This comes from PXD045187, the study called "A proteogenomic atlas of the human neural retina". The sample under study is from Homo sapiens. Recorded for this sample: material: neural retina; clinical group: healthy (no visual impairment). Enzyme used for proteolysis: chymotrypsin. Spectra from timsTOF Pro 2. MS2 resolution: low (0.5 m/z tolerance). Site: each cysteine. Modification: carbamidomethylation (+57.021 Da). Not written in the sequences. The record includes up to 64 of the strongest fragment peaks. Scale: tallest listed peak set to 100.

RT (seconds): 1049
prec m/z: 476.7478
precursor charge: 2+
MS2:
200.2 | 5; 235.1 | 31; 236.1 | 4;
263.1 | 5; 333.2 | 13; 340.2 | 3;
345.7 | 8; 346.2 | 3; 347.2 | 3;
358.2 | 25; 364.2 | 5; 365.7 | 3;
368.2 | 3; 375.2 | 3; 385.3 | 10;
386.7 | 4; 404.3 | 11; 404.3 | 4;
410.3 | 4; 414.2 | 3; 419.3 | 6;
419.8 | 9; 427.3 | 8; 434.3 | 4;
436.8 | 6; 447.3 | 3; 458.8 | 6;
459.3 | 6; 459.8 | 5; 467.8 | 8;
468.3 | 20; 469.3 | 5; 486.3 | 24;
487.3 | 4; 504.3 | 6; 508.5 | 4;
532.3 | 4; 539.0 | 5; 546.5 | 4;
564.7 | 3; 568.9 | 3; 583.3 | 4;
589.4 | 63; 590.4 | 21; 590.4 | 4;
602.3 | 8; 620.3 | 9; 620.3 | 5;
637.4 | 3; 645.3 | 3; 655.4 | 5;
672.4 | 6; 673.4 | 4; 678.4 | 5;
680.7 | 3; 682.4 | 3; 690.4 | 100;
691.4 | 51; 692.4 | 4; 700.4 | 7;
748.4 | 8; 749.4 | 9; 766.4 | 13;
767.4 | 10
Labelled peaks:
y2 +KW 333.2
y3 +A 404.3
y5 +GK 589.4
y6 +T 690.4
y6^2 345.7
b2 +DF 263.1
b3 +T 364.2
b6 +GKA 620.3
b7 +K 748.4
y6-18 672.4
b6-18 602.3
a2 235.1
prec-18^2 467.8
y5+i 590.4
y6+i 691.4
Proposed sequence: DFTGKAKW (confidence 99%)
Modifications: none | Chemical formula: C45H65N11O12 | Share of listed intensity explained: 54% | Bonds covered: 5 of 7 | Measured neutral mass: 951.481 Da